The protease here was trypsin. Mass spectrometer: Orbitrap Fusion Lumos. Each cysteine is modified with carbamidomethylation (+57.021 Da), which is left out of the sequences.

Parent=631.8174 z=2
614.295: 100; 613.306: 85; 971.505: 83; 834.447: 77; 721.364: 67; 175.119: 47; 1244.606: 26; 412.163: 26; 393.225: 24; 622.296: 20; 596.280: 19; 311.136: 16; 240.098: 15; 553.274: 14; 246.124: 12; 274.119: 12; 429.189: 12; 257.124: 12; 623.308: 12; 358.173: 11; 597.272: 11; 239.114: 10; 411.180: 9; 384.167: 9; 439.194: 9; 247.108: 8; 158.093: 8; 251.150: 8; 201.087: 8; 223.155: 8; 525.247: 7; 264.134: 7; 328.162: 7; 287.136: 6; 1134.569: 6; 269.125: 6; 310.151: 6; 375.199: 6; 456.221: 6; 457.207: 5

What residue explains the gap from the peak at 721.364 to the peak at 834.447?
The interval measures 113.083 and matches leucine or isoleucine (L/I), residue mass 113.084.

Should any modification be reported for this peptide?
No, there is none to report.

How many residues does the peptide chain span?
10 amino acid residues.

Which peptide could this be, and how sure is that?
QYHLVNDAFR, probability 0.99

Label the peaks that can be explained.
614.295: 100 n/a; 613.306: 85 n/a; 971.505: 83 y8; 834.447: 77 y7; 721.364: 67 y6; 175.119: 47 y1; 1244.606: 26 n/a; 412.163: 26 b3-NH3; 393.225: 24 y3; 622.296: 20 y5; 596.280: 19 n/a; 311.136: 16 n/a; 240.098: 15 n/a; 553.274: 14 n/a; 246.124: 12 n/a; 274.119: 12 b2-H2O; 429.189: 12 b3; 257.124: 12 n/a; 623.308: 12 precursor-NH3++; 358.173: 11 n/a; 597.272: 11 n/a; 239.114: 10 n/a; 411.180: 9 b3-H2O; 384.167: 9 n/a; 439.194: 9 n/a; 247.108: 8 n/a; 158.093: 8 y1-NH3; 251.150: 8 int HL; 201.087: 8 n/a; 223.155: 8 int HL-CO; 525.247: 7 b4-NH3; 264.134: 7 a2; 328.162: 7 n/a; 287.136: 6 n/a; 1134.569: 6 y9; 269.125: 6 n/a; 310.151: 6 n/a; 375.199: 6 n/a; 456.221: 6 n/a; 457.207: 5 n/a

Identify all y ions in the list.
y1, y3, y5, y6, y7, y8 and y9.

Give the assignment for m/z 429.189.
The ion observed at m/z 429.189 is b3. It represents the first 3 residues (QYH), charge 1+.

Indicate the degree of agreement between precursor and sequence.
The computed m/z is 631.8175; the error is therefore -0.1 ppm.

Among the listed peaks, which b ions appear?
b3.